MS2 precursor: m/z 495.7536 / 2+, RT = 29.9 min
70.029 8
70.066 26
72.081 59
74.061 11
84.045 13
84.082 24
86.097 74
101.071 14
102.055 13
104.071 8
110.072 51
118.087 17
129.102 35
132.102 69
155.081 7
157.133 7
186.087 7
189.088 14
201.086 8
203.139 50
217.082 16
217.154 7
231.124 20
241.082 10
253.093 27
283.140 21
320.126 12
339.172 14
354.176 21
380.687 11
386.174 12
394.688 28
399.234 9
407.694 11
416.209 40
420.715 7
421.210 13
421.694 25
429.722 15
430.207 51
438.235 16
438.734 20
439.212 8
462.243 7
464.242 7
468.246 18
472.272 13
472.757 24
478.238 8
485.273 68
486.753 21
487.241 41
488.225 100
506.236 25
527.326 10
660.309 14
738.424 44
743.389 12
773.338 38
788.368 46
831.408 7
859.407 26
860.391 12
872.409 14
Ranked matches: {"[Gln->pyro-Glu]-QEKHPGQAL": 0.99}
PTMs: cyclisation to pyroglutamate on the N-terminus | Formula: C43H67N13O14 | Calculated mass: 989.4930 Da | Error: -0.4 ppm | Explained intensity: 60% | Cleavages seen: 5 of 8 | Observed mass: 989.493 Da | Order taken from the database: Q1-E2, K3-H4, P5-G6
Peak annotations: 132.10 y1, 203.14 y2, 485.27 y5, 241.08 b2, 506.24 b4, 660.31 b6, 788.37 b7, 394.69 b7++, 859.41 b8, 430.21 b8++, 468.25 y5-NH3, 488.23 b4-H2O, 386.17 b7-NH3++, 421.69 b8-NH3++, 84.05 a1, 478.24 a4, 831.41 a8, 486.75 parent-H2O++, 487.24 parent-NH3++, 155.08 int. PG, 186.09 int. GQ, 283.14 int. PGQ, 354.18 int. PGQA, 70.07 P immonium, 84.08 K-NH3 immonium, 86.10 L/I immonium, 101.07 Q immonium, 102.06 E immonium, 110.07 H immonium

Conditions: The sample was taken from Homo sapiens. Sample details: strain: HMy2.C1R transfected with HLA-B*40:02; material: B lymphoblastoid cells; extract: HLA class I-bound peptides (W6/32 immunoaffinity, acid elution). Digestion: none; peptides measured without protease treatment. The mass spectrometer used was Q Exactive, with HCD as the fragmentation method.